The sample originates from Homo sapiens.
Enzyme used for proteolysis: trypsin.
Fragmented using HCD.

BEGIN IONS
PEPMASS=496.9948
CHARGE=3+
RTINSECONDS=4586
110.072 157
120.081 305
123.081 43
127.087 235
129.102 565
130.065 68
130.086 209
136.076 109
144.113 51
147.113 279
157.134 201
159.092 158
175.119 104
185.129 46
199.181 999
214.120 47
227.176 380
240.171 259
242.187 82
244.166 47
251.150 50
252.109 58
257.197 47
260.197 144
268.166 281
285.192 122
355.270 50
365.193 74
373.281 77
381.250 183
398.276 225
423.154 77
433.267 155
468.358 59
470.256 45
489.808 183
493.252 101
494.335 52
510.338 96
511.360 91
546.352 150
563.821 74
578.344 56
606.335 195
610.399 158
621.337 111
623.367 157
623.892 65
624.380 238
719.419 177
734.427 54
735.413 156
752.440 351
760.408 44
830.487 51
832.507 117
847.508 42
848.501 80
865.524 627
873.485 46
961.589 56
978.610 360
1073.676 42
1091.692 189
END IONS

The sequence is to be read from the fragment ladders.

The precursor at m/z 496.9948, charge 3+, has a neutral mass of 1487.963 Da.

Reading the y ions from the C-terminus, with water plus a proton (19.018) as the start:
y1 147.113: +128.095 = K
y2 260.197: +113.084 = L/I
y3 373.281: +113.084 = L/I
y4 510.338: +137.057 = H
y5 624.380: +114.042 = N
y6 752.440: +128.060 = Q
y7 865.524: +113.084 = L/I
y8 978.610: +113.086 = L/I
y9 1091.692: +113.082 = L/I
From the final y ion to the full peptide (MH+): 397.28 = a gap of unknown composition

For the b series, read from the N-terminus and start from a proton (1.007):
b 398.276: +397.269 = a gap of unknown composition
b 511.360: +113.084 = L/I

That gives [gap 397.269]LLLQNHLLK; these steps do not settle the rest. Any L could be I.

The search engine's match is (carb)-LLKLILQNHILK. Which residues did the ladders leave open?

397.269 Da is (carb)-LLK, whose residues add up to 397.269.
Its calculated mass is 1487.955 Da, and the precursor gives 1487.963.

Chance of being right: 0.99
Peak assignments:
  110.072 imm H
  129.102 a1
  130.086 y1-NH3
  147.113 y1
  199.181 internal LI-CO
  227.176 internal LI
  242.187 a2
  251.150 internal HI
  252.109 internal NH
  260.197 y2
  355.270 y3-H2O
  365.193 internal NHI
  373.281 y3
  381.250 b3-NH3
  398.276 b3
  433.267 y7++
  489.808 y8++
  493.252 internal LQNH
  494.335 b4-NH3
  510.338 y4
  511.360 b4
  546.352 y9++
  610.399 y10++
  624.380 y5
  735.413 y6-NH3
  752.440 y6
  848.501 y7-NH3
  865.524 y7
  961.589 y8-NH3
  978.610 y8
  1091.692 y9